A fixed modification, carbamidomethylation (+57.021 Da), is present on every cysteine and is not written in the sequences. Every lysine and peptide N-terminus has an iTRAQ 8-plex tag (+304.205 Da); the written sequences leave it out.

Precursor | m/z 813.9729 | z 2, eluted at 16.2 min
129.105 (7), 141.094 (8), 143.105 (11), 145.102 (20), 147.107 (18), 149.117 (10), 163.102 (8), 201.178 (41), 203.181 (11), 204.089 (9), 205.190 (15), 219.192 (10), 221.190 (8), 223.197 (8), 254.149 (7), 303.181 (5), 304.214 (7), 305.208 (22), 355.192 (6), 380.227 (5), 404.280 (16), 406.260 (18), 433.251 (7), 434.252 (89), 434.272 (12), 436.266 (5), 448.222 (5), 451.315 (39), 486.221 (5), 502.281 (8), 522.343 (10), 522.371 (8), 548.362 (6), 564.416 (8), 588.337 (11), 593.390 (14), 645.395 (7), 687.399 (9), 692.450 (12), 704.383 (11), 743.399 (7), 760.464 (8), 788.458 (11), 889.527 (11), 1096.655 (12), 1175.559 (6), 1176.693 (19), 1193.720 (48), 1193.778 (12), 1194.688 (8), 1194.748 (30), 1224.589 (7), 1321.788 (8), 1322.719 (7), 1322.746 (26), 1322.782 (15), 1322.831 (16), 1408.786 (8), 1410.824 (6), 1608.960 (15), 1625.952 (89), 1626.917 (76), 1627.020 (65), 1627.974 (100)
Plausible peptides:
#1 EPGVTFVAAK [almost certain]
PTMs: only the fixed ones | Molecular formula: C61[13C]14H123N17[15N]2O20 | Monoisotopic mass: 1625.9602 Da | Mass error: -17.8 ppm | Matched intensity: 25% | Neutral mass: 1625.931 Da | Order not fixed by the main ion series: none
Fragment annotation:
m/z 451.315: y1 +K
m/z 593.390: y3 +AA
m/z 692.450: y4 +V
m/z 1096.655: y8
m/z 1193.720: y9 +P
m/z 434.252: b1 +E
m/z 588.337: b3 +PG
m/z 687.399: b4 +V
m/z 788.458: b5 +T
m/z 1176.693: y9-NH3
m/z 406.260: a1
m/z 254.149: PGV internal

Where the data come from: In terms of species, the sample is from Arachis hypogaea. Sample conditions: run type: fraction series; material: shell; extract: high-pH reversed-phase peptide fraction; itraq channels: mixed treatment conditions. The sample was digested using trypsin. The mass spectrometer used for acquisition was TripleTOF 5600.